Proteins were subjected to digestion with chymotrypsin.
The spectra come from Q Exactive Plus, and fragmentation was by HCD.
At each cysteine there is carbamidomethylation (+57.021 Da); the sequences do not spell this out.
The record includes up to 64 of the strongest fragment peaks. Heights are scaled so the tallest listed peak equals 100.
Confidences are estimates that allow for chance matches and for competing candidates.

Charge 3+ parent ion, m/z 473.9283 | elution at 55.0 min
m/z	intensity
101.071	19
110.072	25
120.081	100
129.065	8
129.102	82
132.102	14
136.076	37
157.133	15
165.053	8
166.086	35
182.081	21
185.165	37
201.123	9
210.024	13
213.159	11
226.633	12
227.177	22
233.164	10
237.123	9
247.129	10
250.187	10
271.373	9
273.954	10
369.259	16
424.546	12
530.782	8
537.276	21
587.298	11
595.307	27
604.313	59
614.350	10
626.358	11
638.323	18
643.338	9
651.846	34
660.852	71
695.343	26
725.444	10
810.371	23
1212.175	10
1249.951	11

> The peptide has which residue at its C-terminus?
Phenylalanine, symbol F.

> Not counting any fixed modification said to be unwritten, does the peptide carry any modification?
No modifications to list.

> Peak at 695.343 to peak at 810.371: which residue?
Gap 115.028: aspartate (D), residue mass 115.027.

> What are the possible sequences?
VIRIQDGTGRSAF
Confidence: 99%

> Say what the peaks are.
mz,ion
120.08,immonium F
660.85,y12^2
604.31,y11^2
185.17,a2
166.09,y1
651.85,y12-H2O^2
595.31,y11-H2O^2
695.34,y7
810.37,y8
537.28,y5
101.07,immonium Q
638.32,y6
369.26,b3
213.16,b2
233.16,b4-NH3^2
237.12,y2

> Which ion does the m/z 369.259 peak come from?
The m/z 369.259 peak is b3, meaning the first 3 residues (VIR), charge 1+.

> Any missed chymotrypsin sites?
None.